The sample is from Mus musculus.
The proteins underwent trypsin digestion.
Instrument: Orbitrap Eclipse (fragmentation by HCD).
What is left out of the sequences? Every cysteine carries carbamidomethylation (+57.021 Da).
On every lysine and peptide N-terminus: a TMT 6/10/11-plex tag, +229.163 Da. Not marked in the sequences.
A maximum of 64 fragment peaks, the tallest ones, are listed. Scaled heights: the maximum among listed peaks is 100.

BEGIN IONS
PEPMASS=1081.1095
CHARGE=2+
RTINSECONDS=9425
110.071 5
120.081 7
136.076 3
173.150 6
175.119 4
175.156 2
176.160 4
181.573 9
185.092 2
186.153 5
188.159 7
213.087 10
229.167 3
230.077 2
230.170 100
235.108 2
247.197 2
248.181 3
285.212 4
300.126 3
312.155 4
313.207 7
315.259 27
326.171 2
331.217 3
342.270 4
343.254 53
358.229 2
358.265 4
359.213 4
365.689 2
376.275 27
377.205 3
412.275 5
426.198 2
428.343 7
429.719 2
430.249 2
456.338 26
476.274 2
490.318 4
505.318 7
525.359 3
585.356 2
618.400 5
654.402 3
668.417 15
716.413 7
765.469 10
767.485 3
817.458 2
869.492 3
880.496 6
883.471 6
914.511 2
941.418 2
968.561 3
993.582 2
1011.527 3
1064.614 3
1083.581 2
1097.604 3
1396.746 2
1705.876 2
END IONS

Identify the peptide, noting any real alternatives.
1) LLPDVNSEAIDFLEK [secure, 99%]

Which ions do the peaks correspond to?
120.08 imm(F)
185.09 int. PD-CO
213.09 int. PD
230.17 whole tag
312.16 int. PDV
315.26 a1
326.17 int. LPD
343.25 b1
358.27 y1-H2O
376.28 y1
426.20 int. PDVN
428.34 a2
456.34 b2
505.32 y2
618.40 y3
668.42 b4
765.47 y4
767.49 b5
880.50 y5
968.56 b7
993.58 y6
1064.61 y7
1097.60 b8
1396.75 b11
1705.88 y13